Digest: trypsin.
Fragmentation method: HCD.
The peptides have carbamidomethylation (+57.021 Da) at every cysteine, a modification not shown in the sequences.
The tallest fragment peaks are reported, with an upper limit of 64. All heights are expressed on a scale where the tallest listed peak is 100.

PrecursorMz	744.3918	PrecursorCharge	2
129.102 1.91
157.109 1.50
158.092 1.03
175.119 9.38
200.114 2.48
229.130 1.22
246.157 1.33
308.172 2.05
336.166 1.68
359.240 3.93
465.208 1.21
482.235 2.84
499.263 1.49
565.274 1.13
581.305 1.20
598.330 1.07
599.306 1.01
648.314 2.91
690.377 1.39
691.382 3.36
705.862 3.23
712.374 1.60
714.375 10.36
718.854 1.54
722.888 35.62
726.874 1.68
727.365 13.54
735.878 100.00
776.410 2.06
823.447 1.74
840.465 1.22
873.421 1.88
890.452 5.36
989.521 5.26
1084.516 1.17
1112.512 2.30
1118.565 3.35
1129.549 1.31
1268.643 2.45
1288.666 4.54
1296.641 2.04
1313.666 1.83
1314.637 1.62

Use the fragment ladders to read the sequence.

The precursor appears at m/z 744.3918 with charge 2+; its neutral mass is 1486.769 Da.

Stepping through the y ions from the C-terminus, beginning from water plus a proton (19.018):
y1 175.119: +156.101 = R
y2 246.157: +71.038 = A
y3 359.240: +113.083 = L/I
y5 648.314: +289.074 = perhaps C(+57.02) + E (order unknown)
y6 776.410: +128.096 = K
y7 890.452: +114.042 = N
y8 989.521: +99.069 = V
y9 1118.565: +129.044 = E
y11 1288.666: +170.101 = perhaps A + V, or G + L/I (order unknown)
Interval from the last y ion to the full peptide (MH+): 199.11 = perhaps A + Q (order unknown)

The b ladder begins at 1.007 (a proton) and is read from the N-terminus:
b 200.114: +199.107 = perhaps A + Q (order unknown)
b 499.263: +299.149 = perhaps L/I + W (order unknown)
b 598.330: +99.067 = V
b 712.374: +114.044 = N
b 840.465: +128.091 = K
b 1129.549: +289.084 = perhaps C(+57.02) + E (order unknown)
b 1313.666: +184.117 = perhaps A + L/I (order unknown)
MH+ minus water minus the last b ion: 156.10 = R

These steps get as far as (199.107 Da)(170.101 Da)EVNK(289.084 Da)LAR, leaving the gaps open. Mass does not tell L from I, so L stands for either.

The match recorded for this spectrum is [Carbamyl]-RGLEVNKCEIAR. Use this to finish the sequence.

- [Carbamyl]-R: calculated 199.107, observed 199.107
- GL: calculated 170.106, observed 170.101
- C[Carbamidomethyl]E: calculated 289.073, observed 289.084
The whole peptide comes to 1486.767 Da, against 1486.769 measured.

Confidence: 99%
Identified fragments: 157.109 (y1-H2O), 158.092 (y1-NH3), 175.119 (y1), 200.114 (b1), 229.130 (y2-NH3), 246.157 (y2), 359.240 (y3), 482.235 (b4-NH3), 499.263 (b4), 565.274 (b9++), 581.305 (b5-NH3), 598.330 (b5), 648.314 (y5), 712.374 (b6), 735.878 (precursor-NH3++), 776.410 (y6), 823.447 (b7-NH3), 840.465 (b7), 873.421 (y7-NH3), 890.452 (y7), 989.521 (y8), 1112.512 (b9-NH3), 1118.565 (y9), 1129.549 (b9), 1288.666 (y11), 1296.641 (b11-NH3), 1313.666 (b11)